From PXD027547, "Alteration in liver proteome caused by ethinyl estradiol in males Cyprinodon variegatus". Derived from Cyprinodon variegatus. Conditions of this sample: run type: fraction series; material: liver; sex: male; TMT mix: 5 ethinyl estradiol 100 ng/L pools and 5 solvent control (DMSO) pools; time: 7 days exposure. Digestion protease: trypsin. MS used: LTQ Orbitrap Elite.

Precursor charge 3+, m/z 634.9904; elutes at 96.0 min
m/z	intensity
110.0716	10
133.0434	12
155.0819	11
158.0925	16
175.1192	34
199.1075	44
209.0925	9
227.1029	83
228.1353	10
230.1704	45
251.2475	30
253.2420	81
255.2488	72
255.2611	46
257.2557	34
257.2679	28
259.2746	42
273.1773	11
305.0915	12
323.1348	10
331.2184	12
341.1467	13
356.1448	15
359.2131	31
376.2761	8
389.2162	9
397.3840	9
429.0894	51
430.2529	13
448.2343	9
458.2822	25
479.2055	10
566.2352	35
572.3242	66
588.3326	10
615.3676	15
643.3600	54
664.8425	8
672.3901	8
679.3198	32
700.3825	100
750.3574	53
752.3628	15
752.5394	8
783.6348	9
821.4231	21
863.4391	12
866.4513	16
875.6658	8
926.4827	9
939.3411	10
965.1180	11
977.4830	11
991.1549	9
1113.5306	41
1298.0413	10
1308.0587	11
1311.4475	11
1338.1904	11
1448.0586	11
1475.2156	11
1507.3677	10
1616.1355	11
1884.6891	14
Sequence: [+229.1629]-EVNAGPENLAISC[+57.0215]GSR [99%]
Calculated mass: 1901.9468 Da
Precursor mass error: +1.3 ppm
Explained intensity: 41%
Bond coverage: 12 of 15
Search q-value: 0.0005
Source protein: Dolichyl-phosphate beta-glucosyltransferase (A0A3Q2DZY3)
Position in protein: 180-195
Measured neutral mass: 1901.949 Da
Fragment assignments: 133.0434 -> imm C(cam), 158.0925 -> y1-17, 175.1192 -> y1, 230.1704 -> whole tag, 305.0915 -> internal-SC[+57.0215]G, 323.1348 -> internal-PEN-18, 331.2184 -> a1, 341.1467 -> internal-PEN, 359.2131 -> b1, 458.2822 -> b2, 479.2055 -> y4, 566.2352 -> y5, 572.3242 -> b3, 615.3676 -> a4, 643.3600 -> b4, 672.3901 -> a5, 679.3198 -> y6, 700.3825 -> b5, 750.3574 -> y7, 863.4391 -> y8, 926.4827 -> b7, 977.4830 -> y9